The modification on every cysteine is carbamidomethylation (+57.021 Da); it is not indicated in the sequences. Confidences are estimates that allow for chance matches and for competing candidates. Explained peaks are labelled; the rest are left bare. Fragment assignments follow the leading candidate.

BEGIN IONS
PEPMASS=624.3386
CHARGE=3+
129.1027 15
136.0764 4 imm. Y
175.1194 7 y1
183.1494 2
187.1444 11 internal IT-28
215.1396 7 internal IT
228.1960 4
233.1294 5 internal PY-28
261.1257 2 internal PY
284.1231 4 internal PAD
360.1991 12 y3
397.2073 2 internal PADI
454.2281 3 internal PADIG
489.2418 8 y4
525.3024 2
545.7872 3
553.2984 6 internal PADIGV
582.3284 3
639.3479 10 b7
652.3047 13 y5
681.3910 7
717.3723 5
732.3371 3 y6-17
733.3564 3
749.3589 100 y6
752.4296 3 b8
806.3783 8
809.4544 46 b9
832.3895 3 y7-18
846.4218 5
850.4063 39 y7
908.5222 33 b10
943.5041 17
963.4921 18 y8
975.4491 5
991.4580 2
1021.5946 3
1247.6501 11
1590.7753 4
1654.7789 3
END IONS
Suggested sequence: AGVKPADIGVITPYEGQR
Confidence: confident
PTMs: none
Chemical formula: C83H135N23O26
Monoisotopic mass: 1869.9949 Da
Precursor mass error: -0.5 ppm
Matched intensity: 77%
Bond coverage: 10 of 17
Stretches of unproven order: A1-D7, G16-Q17

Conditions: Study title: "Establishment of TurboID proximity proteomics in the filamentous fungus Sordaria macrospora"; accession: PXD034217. The sample originates from Sordaria macrospora. Conditions of this sample: material: mycelium; medium: Sordaria Westergaard's medium with 50 nM biotin and 40 mg/L arginine; time: 4 days growth; treatment: biotin boost 10 µM, 30 min; extract: biotin affinity purification (Strep-Tactin). The peptides come from proteins digested with trypsin. Tandem mass spectra were obtained on Q Exactive HF. Processing: isotope clusters collapsed and converted to charge 1; other peaks left as measured.